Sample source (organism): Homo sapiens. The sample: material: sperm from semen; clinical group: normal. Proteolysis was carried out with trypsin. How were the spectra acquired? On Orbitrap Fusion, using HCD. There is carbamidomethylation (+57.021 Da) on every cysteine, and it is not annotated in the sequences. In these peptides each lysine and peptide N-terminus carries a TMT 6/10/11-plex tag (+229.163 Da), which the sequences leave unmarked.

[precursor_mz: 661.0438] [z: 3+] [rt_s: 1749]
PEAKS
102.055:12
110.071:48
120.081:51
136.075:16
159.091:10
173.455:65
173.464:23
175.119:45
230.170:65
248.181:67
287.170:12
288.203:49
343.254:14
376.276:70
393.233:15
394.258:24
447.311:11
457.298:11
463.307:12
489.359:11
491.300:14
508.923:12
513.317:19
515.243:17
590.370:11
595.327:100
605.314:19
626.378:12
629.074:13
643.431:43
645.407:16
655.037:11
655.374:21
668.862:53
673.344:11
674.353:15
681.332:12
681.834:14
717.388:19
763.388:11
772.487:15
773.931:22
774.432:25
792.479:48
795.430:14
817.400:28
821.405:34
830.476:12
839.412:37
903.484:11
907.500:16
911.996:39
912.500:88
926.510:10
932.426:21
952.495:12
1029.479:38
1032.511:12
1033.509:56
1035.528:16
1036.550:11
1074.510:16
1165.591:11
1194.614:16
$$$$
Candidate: KAESAEDFPILFR [firm]
Modified residues: only the fixed ones | Chemical formula: C86[13C]8H147N19[15N]2O25 | Cleavages seen: 9 of 12 | Order not fixed by the main ion series: K1-E3, S4-A5
Assigned peaks:
- y1, 175.119
- y5, 645.407
- y6, 792.479
- y7, 907.500
- y8, 1036.550
- y10, 1194.614
- b3²⁺, 394.258
- b7²⁺, 595.327
- b8²⁺, 668.862
- b9²⁺, 717.388
- b10²⁺, 773.931
- b11²⁺, 830.476
- prec-H2O³⁺, 655.037
- prec-NH3³⁺, 655.374
- imm(E), 102.055
- imm(F), 120.081
- intact tag, 230.170
- b10²⁺+i, 774.432